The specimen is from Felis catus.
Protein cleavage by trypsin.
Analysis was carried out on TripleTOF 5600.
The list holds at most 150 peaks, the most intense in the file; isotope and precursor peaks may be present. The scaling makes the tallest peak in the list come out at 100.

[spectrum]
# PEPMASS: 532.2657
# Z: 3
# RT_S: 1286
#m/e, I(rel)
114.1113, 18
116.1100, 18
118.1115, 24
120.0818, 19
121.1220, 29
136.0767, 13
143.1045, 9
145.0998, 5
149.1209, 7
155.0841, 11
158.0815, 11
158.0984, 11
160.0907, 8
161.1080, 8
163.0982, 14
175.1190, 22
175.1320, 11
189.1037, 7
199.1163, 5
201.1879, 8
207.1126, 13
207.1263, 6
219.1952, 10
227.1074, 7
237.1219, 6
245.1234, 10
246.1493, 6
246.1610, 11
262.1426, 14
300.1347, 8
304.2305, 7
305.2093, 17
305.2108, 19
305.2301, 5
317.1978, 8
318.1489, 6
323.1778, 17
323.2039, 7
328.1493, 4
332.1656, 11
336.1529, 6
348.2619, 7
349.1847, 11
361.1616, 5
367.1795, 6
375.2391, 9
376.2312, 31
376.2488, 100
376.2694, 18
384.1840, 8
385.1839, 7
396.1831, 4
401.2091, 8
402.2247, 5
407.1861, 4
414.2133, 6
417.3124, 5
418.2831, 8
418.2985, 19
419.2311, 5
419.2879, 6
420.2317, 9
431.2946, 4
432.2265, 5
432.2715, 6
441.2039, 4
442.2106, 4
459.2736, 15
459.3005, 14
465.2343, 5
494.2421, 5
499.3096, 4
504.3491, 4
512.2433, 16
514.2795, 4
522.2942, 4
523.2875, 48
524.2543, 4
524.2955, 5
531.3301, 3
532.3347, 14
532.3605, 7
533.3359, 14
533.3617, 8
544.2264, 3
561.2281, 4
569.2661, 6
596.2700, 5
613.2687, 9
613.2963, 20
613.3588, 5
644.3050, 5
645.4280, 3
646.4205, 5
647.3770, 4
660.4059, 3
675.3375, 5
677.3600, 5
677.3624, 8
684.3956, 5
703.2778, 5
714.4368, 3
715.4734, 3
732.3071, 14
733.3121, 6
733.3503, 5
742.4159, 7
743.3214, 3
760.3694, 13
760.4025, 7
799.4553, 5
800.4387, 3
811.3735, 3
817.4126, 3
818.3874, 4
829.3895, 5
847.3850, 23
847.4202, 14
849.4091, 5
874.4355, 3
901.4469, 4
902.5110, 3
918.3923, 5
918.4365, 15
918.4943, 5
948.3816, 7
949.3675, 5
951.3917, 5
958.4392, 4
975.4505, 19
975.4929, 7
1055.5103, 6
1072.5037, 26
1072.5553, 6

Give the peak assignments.
114.11 reporter; 116.11 reporter; 118.11 reporter; 121.12 reporter; 136.08 immonium Y; 175.12 y1; 245.12 y2-NH3; 305.21 intact tag; 336.15 int(SFT); 348.26 a1; 349.18 y3; 376.25 b1; 407.19 y11 3+; 494.24 y4-H2O; 512.24 y4; 523.29 b2; 524.30 b2 13C; 596.27 y5-NH3; 613.30 y5; 613.36 b4-CH4SO; 677.36 b4; 684.40 b5-CH4SO; 760.37 y6; 817.41 b6-H2O; 829.39 y7-H2O; 847.39 y7; 918.44 y8; 918.49 b7-CH4SO; 958.44 y9-NH3; 975.45 y9; 1072.50 y10

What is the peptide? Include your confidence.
{"[+304.2054]-AM[+15.9949]PGASFTYSSR": "99%"}